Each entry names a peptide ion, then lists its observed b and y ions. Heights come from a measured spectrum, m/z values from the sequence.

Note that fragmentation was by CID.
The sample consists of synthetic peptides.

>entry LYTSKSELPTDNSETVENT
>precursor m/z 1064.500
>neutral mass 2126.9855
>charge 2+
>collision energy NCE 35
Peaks
363.151 <2> [y3]  378.202 <1> [b3]  462.219 <1> [y4]  465.234 <1> [b4]
510.274 <1> [b9^2]  560.798 <1> [b10^2]  563.267 <1> [y5]  593.329 <3> [b5]
618.311 <1> [b11^2]  680.361 <3> [b6]  692.310 <1> [y6]  779.342 <2> [y7]
809.404 <14> [b7]  832.386 <1> [y15^2]  833.894 <1> [b15^2]  875.903 <3> [y16^2]
893.385 <4> [y8]  922.488 <100> [b8]  926.426 <6> [y17^2]  1004.971 <12> [b18^2]
1007.958 <1> [y18^2]  1008.412 <3> [y9]  1019.541 <2> [b9]  1109.459 <1> [y10]
1120.589 <3> [b10]  1206.512 <93> [y11]  1235.615 <8> [b11]  1319.596 <13> [y12]
1349.658 <4> [b12]  1436.690 <3> [b13]  1448.639 <2> [y13]  1535.671 <4> [y14]
1565.733 <7> [b14]  1663.766 <1> [y15]  1666.781 <3> [b15]  1750.798 <1> [y16]
1765.849 <12> [b16]  1894.892 <1> [b17]

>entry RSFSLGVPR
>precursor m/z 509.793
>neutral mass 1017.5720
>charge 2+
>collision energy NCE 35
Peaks
175.119 <17> [y1]  244.140 <2> [b2]  271.176 <1> [y5^2]  272.172 <23> [y2]
296.166 <1> [b5^2]  324.677 <1> [b6^2]  371.240 <3> [y3]  374.211 <2> [b7^2]
388.227 <1> [y7^2]  391.209 <3> [b3]  422.737 <2> [b8^2]  428.262 <15> [y4]
431.743 <1> [y8^2]  478.241 <5> [b4]  541.346 <8> [y5]  591.325 <4> [b5]
628.378 <13> [y6]  648.346 <19> [b6]  747.415 <100> [b7]  775.446 <28> [y7]
844.468 <19> [b8]  862.478 <58> [y8]

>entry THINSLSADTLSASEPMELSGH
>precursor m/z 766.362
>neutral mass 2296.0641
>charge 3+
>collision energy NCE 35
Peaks
239.114 <2> [b2]  277.140 <1> [b5^2]  300.130 <9> [y3]  333.682 <1> [b6^2]
337.152 <1> [y6^2]  352.198 <2> [b3]  377.198 <1> [b7^2]  385.679 <17> [y7^2]
413.214 <12> [y4]  450.200 <1> [y8^2]  466.241 <4> [b4]  470.230 <7> [b9^2]
520.754 <16> [b10^2]  529.235 <3> [y10^2]  542.257 <9> [y5]  553.273 <2> [b5]
572.751 <8> [y11^2]  577.296 <19> [b11^2]  620.812 <25> [b12^2]  629.293 <17> [y12^2]
656.331 <34> [b13^2]  666.357 <65> [b6]  673.297 <9> [y6]  679.816 <7> [y13^2]
699.847 <54> [b14^2]  737.330 <24> [y14^2]  753.389 <10> [b7]  770.350 <13> [y7]
812.894 <3> [b16^2]  816.365 <1> [y16^2]  824.426 <4> [b8]  878.415 <9> [b17^2]
899.393 <54> [y8]  916.423 <2> [y18^2]  939.453 <7> [b9]  942.936 <19> [b18^2]
973.444 <1> [y19^2]  986.425 <100> [y9]  999.478 <28> [b19^2]  1029.986 <4> [y20^2]
1040.501 <17> [b10]  1042.994 <15> [b20^2]  1057.462 <25> [y10]  1071.505 <2> [b21^2]
1098.516 <2> [y21^2]  1144.494 <42> [y11]  1153.585 <17> [b11]  1240.617 <7> [b12]
1257.578 <2> [y12]  1311.654 <3> [b13]  1358.626 <1> [y13]  1398.686 <1> [b14]
1473.653 <1> [y14]  1527.729 <7> [b15]

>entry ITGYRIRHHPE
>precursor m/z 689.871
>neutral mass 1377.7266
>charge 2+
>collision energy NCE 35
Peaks
215.139 <1> [b2]  245.113 <37> [y2]  296.166 <1> [b5^2]  382.172 <13> [y3]
430.759 <2> [b7^2]  472.762 <3> [y7^2]  499.288 <4> [b8^2]  519.231 <17> [y4]
554.294 <21> [y8^2]  567.818 <100> [b9^2]  582.805 <11> [y9^2]  591.325 <18> [b5]
616.344 <28> [b10^2]  633.329 <13> [y10^2]  675.332 <9> [y5]  704.409 <5> [b6]
788.416 <21> [y6]  860.510 <34> [b7]  944.517 <1> [y7]  997.569 <8> [b8]
1107.581 <1> [y8]  1134.628 <3> [b9]

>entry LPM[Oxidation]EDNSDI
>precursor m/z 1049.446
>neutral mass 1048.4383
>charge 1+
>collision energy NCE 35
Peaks
334.161 <1> [y3]  358.180 <3> [b3]  448.204 <1> [y4]  487.222 <9> [b4]
563.231 <2> [y5]  602.249 <24> [b5]  692.273 <3> [y6]  716.292 <27> [b6]
803.324 <19> [b7]  839.309 <17> [y7]  918.351 <100> [b8]  936.362 <47> [y8]

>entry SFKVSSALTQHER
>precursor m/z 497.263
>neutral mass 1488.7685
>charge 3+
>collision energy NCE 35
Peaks
152.584 <1> [y2^2]  175.119 <10> [y1]  182.105 <1> [b3^2]  221.114 <6> [y3^2]
235.108 <12> [b2]  275.155 <1> [b5^2]  285.143 <2> [y4^2]  304.162 <20> [y2]
318.671 <1> [b6^2]  335.667 <29> [y5^2]  354.190 <2> [b7^2]  363.203 <10> [b3]
392.209 <14> [y6^2]  410.732 <4> [b8^2]  427.728 <6> [y7^2]  441.220 <50> [y3]
461.256 <15> [b9^2]  462.271 <38> [b4]  471.244 <17> [y8^2]  514.760 <78> [y9^2]
525.285 <1> [b10^2]  549.303 <4> [b5]  564.294 <100> [y10^2]  569.279 <41> [y4]
593.814 <12> [b11^2]  628.341 <98> [y11^2]  636.335 <5> [b6]  658.336 <16> [b12^2]
670.327 <63> [y5]  701.875 <3> [y12^2]  707.372 <32> [b7]  783.411 <9> [y6]
820.456 <18> [b8]  854.448 <3> [y7]  921.504 <2> [b9]  941.480 <2> [y8]
1028.512 <2> [y9]  1049.563 <3> [b10]  1127.580 <1> [y10]

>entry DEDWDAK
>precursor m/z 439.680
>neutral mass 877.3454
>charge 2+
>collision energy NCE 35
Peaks
147.113 <6> [y1]  218.150 <27> [y2]  245.077 <45> [b2]  260.132 <1> [y4^2]
333.177 <16> [y3]  360.104 <14> [b3]  519.256 <25> [y4]  546.183 <6> [b4]
634.283 <100> [y5]  661.210 <27> [b5]  732.247 <5> [b6]  763.326 <3> [y6]

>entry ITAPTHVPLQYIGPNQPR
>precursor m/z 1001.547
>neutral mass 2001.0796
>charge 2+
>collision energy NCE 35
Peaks
286.176 <1> [b3]  383.229 <1> [b4]  400.230 <1> [y3]  484.277 <1> [b5]
514.273 <1> [y4]  536.780 <1> [y9^2]  593.322 <2> [y10^2]  611.326 <3> [y5]
611.335 <3> [b11^2]  621.336 <5> [b6]  641.849 <1> [y11^2]  668.347 <12> [y6]
691.383 <1> [y12^2]  696.388 <1> [b13^2]  720.404 <27> [b7]  759.912 <1> [y13^2]
781.432 <4> [y7]  801.936 <1> [b15^2]  810.436 <1> [y14^2]  817.457 <1> [b8]
858.963 <8> [y15^2]  894.481 <10> [y16^2]  930.541 <1> [b9]  944.495 <5> [y8]
1058.599 <2> [b10]  1072.553 <2> [y9]  1185.637 <1> [y10]  1221.663 <2> [b11]
1282.690 <100> [y11]  1334.747 <6> [b12]  1381.759 <9> [y12]  1391.768 <2> [b13]
1488.821 <1> [b14]  1518.818 <1> [y13]  1602.864 <1> [b15]  1619.865 <1> [y14]
1716.918 <1> [y15]  1730.922 <1> [b16]  1787.955 <1> [y16]  1827.975 <1> [b17]

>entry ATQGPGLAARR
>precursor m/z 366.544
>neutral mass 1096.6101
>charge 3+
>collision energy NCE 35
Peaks
166.114 <1> [y2^2]  173.092 <12> [b2]  175.119 <1> [y1]  201.632 <1> [y3^2]
237.151 <1> [y4^2]  293.693 <1> [y5^2]  301.151 <1> [b3]  322.204 <1> [y6^2]
358.172 <1> [b4]  370.730 <1> [y7^2]  399.241 <36> [y8^2]  402.257 <1> [y3]
455.225 <4> [b5]  463.270 <100> [y9^2]  473.294 <1> [y4]  512.246 <1> [b6]
513.794 <2> [y10^2]  586.378 <1> [y5]  625.330 <1> [b7]  643.400 <1> [y6]

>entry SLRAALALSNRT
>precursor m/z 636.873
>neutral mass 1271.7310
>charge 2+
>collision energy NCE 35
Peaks
201.123 <3> [b2]  276.167 <2> [y2]  331.185 <1> [y6^2]  342.214 <2> [b7^2]
357.224 <20> [b3]  390.210 <5> [y3]  423.246 <1> [y8^2]  428.262 <5> [b4]
442.272 <2> [b9^2]  477.242 <13> [y4]  499.293 <8> [b10^2]  499.299 <8> [b5]
536.815 <13> [y10^2]  577.344 <100> [b11^2]  590.326 <21> [y5]  593.357 <6> [y11^2]
612.383 <22> [b6]  661.363 <31> [y6]  683.420 <26> [b7]  774.447 <28> [y7]
796.504 <44> [b8]  845.484 <27> [y8]  883.536 <17> [b9]  916.521 <55> [y9]
997.579 <13> [b10]  1072.622 <1> [y10]  1153.680 <1> [b11]